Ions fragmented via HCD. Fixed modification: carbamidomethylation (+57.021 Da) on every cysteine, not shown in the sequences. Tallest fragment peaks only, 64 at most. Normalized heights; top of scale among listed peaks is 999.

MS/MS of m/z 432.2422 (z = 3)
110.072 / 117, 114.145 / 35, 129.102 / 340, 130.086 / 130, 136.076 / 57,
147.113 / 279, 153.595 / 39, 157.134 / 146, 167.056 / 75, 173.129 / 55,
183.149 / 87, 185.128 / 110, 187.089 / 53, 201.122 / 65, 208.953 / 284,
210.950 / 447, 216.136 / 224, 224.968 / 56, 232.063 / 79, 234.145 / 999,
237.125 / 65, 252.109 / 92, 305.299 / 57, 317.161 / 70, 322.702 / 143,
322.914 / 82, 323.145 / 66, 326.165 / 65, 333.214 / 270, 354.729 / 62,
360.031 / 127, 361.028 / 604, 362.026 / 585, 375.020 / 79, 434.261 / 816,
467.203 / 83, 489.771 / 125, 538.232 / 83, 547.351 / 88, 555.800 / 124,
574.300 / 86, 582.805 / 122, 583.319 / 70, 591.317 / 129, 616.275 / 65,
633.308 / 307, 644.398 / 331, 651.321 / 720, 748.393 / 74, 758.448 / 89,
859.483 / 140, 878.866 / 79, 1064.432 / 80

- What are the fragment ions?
  y1 at 147.113, y2 at 234.145, y3 at 333.214, y4 at 434.261, y6 at 644.398, y6++ at 322.702, y7 at 758.448, y8 at 859.483, y10++ at 555.800, y11++ at 591.317, b2 at 185.128, b6 at 651.321, b6++ at 326.165, y1-H2O at 129.102, y1-NH3 at 130.086, y2-H2O at 216.136, y9-H2O++ at 489.771, y11-NH3++ at 582.805, b6-H2O at 633.308, b6-H2O++ at 317.161, a2 at 157.134, int(TV-CO) at 173.129, int(TV) at 201.122, int(NH) at 252.109, int(ANH) at 323.145, int(NHTN) at 467.203, imm H at 110.072

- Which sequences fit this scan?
  LANHTNPLTVSK
P(correct): 0.99
Next best: n/a

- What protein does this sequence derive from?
  V-type proton ATPase subunit d 2 (ATP6V0D2, Q8N8Y2), residues 58 to 69.

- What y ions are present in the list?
  y1, y2, y3, y4, y6, y7, y8, y10 and y11.

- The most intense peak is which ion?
  The signal at m/z 234.145 is annotated y2: the last 2 residues (SK), charge 1+.